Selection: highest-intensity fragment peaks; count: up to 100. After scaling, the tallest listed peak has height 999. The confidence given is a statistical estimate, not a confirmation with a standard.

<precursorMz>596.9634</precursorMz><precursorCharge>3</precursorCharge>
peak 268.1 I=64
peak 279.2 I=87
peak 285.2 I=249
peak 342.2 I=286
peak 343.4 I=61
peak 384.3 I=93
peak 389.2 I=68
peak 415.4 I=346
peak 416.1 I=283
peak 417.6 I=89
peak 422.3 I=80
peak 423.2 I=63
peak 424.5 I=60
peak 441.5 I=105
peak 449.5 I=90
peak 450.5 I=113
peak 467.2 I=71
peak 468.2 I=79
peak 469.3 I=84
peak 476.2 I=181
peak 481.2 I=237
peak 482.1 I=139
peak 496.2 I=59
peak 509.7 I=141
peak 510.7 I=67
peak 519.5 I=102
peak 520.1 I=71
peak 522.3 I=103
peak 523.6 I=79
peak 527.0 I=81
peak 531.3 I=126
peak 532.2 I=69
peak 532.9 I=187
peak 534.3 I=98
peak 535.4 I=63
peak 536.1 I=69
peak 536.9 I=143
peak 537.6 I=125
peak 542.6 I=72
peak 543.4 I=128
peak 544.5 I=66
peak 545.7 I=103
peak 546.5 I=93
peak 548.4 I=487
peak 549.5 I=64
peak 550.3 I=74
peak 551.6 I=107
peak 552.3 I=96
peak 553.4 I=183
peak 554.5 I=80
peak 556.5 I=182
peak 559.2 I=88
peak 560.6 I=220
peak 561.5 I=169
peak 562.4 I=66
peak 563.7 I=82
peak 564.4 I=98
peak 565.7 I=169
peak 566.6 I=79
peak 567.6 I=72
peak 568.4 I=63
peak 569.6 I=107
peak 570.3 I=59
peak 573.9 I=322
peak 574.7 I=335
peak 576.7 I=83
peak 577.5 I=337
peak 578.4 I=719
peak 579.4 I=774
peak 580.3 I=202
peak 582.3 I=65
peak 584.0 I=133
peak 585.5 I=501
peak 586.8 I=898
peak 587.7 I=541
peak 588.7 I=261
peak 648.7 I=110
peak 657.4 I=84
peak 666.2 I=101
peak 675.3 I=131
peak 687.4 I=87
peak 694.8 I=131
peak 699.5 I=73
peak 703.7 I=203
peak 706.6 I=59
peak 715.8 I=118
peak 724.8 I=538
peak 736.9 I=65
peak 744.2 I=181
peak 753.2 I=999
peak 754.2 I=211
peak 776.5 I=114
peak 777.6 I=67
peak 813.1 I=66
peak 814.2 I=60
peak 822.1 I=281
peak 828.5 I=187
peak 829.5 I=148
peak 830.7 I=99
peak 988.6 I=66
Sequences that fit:
#1 FH[Carbamidomethyl]VEEEGKGKDASGNK	0.20
#2 [Carbamidomethyl]-FHVEEEGKGKDASGNK	0.15
#3 FHVE[Carbamidomethyl]EEGKGKDASGNK	0.10
#4 another sequence or form	0.55
These differ only in where the modification sits.
Observed mass: 1787.868 Da
Fragment assignments for the leading candidate: 476.2 = y5; 776.5 = y8; 481.2 = y10^2; 545.7 = y11^2; 724.8 = y14^2; 342.2 = b2; 570.3 = b4; 699.5 = b5; 657.4 = b11^2; 552.3 = b4-18; 548.4 = b15^3 or y15^3; 777.6 = y8 M+1

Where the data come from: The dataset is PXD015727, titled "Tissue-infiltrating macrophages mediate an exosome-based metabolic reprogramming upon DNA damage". The analysed material came from Mus musculus. Sample conditions: run type: fraction series; material: bone marrow-derived macrophage conditioned medium; medium: serum-free medium; time: 24 hours culture; extract: SDS-PAGE gel slices, in-gel trypsin digest. Cleaved with trypsin. Data were collected on LTQ Orbitrap. Fragment masses are of low resolution, good to about 0.5 m/z.